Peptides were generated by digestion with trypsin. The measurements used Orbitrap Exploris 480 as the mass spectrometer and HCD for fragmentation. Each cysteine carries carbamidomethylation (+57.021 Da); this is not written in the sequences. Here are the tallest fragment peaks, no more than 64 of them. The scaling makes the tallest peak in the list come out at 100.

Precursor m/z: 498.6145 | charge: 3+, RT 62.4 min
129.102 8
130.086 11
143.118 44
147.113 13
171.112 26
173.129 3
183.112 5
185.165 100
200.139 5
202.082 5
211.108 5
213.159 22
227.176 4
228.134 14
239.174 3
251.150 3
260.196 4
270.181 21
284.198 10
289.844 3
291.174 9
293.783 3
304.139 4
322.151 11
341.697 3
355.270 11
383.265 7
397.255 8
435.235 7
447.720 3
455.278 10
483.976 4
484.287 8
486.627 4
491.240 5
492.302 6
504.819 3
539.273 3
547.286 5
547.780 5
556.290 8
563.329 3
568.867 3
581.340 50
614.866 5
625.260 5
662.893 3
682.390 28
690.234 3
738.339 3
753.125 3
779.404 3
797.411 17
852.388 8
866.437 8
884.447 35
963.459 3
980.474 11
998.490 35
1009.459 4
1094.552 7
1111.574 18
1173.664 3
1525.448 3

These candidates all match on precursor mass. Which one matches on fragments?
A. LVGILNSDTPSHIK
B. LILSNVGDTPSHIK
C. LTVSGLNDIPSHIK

A (LVGILNSDTPSHIK). Series b and y, matched ions: 16 for A, 10 for B and 6 for C.

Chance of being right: 99%
Peak annotations:
  129.10 y1-H2O
  130.09 y1-NH3
  143.12 int GI-CO
  147.11 y1
  171.11 int GI
  185.17 a2
  200.14 int LN-CO
  202.08 int NS
  213.16 b2
  227.18 int IL
  228.13 int LN
  251.15 int HI
  260.20 y2
  270.18 b3
  284.20 int GIL
  291.17 y5²⁺
  304.14 int PSH-H2O
  322.15 int PSH
  341.70 y6²⁺
  355.27 a4
  383.27 b4
  397.26 y3
  435.24 int PSHI
  484.29 y4
  491.24 y9-NH3²⁺
  547.29 y10-H2O²⁺
  547.78 y10-NH3²⁺
  556.29 y10²⁺
  563.33 y5-H2O
  581.34 y5
  682.39 y6
  779.40 y7-H2O
  797.41 y7
  866.44 y8-H2O
  884.45 y8
  980.47 y9-H2O
  998.49 y9
  1094.55 y10-NH3
  1111.57 y10